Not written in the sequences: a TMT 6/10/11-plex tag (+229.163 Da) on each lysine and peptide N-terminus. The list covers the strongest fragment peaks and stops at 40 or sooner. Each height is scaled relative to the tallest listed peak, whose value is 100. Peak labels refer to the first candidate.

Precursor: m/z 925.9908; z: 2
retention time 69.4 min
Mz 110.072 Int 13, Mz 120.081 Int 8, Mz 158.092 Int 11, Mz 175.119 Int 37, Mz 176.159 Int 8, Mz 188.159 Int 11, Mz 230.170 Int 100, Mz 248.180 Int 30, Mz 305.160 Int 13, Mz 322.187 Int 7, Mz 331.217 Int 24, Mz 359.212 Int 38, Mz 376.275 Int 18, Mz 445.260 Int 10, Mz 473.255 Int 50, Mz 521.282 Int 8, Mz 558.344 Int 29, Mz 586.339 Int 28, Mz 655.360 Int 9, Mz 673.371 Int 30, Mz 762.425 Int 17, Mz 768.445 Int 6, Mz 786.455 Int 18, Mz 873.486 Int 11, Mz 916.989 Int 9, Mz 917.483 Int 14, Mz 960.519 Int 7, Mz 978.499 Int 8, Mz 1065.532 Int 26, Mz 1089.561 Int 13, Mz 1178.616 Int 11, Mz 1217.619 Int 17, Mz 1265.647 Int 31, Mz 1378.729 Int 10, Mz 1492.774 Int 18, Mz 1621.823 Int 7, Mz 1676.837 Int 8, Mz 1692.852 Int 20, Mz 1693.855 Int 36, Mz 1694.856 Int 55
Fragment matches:
| m/z | ion |
|---|---|
| 230.170 | cleaved tag |
| 473.255 | b2 |
| 359.212 | b1 |
| 175.119 | y1 |
| 1265.647 | y11 |
| 673.371 | b4 |
| 558.344 | a3 |
| 586.339 | b3 |
| 1065.532 | y9 |
| 331.217 | a1 |
| 1492.774 | y13 |
| 786.455 | b5 |
| 762.425 | y6 |
| 1217.619 | b9 |
| 917.483 | precursor-NH3^2 |
| 1089.561 | b8 |
| 305.160 | y2-NH3 |
| 1178.616 | y10 |
| 873.486 | b6 |
| 158.092 | y1-NH3 |
| 445.260 | a2 |
| 1378.729 | y12 |
| 916.989 | precursor-H2O^2 |
| 655.360 | b4-H2O |
| 120.081 | immonium F |
| 978.499 | y8 |
| 521.282 | y4 |
| 960.519 | b7 |
| 322.187 | y2 |
| 768.445 | b5-H2O |
Candidate sequences:
1. ENISISSEQLAQFR - secure, 99%
Mods: only the fixed ones; Calculated monoisotopic mass: 1849.9737 Da; Precursor error: -3.6 ppm; Matched intensity: 75%; Bond coverage: 12 of 13; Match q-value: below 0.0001; Protein: Carbonic anhydrase (CA1, F6ZBG0); Protein's organism: Equus caballus

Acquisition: The material is from Equus caballus. The digestion used trypsin. Data were collected on Q Exactive HF.